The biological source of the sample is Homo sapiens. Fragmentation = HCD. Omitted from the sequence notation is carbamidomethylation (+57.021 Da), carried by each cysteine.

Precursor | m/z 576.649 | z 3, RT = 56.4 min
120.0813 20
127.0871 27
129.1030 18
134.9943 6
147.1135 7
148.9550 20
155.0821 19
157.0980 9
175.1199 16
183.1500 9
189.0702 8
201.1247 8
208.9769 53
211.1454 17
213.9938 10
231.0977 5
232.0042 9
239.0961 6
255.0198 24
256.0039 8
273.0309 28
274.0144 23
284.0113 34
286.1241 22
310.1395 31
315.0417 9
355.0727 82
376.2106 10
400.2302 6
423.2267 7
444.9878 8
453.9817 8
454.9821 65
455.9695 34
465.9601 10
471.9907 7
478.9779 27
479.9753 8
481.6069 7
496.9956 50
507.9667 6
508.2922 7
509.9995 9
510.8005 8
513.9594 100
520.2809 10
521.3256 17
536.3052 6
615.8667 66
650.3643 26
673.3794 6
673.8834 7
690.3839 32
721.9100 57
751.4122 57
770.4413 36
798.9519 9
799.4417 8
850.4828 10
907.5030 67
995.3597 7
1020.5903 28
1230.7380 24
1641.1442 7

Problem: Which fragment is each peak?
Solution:
513.9594,y14+++
907.5030,y8
615.8667,y11++
751.4122,y6
721.9100,y13++
770.4413,y14++
310.1395,int PPD
1020.5903,y9
650.3643,y5
1230.7380,y11
286.1241,b3
120.0813,immonium F
521.3256,y4
175.1199,y1
850.4828,y7
520.2809,int PPDPI
376.2106,y6++
798.9519,y15++
510.8005,y9++
189.0702,b2
481.6069,y13+++
673.8834,y12++ isotope
423.2267,int PDPI
673.3794,y12++

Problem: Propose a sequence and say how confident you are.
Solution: MGPPDPILGVTEAFKR - 0.99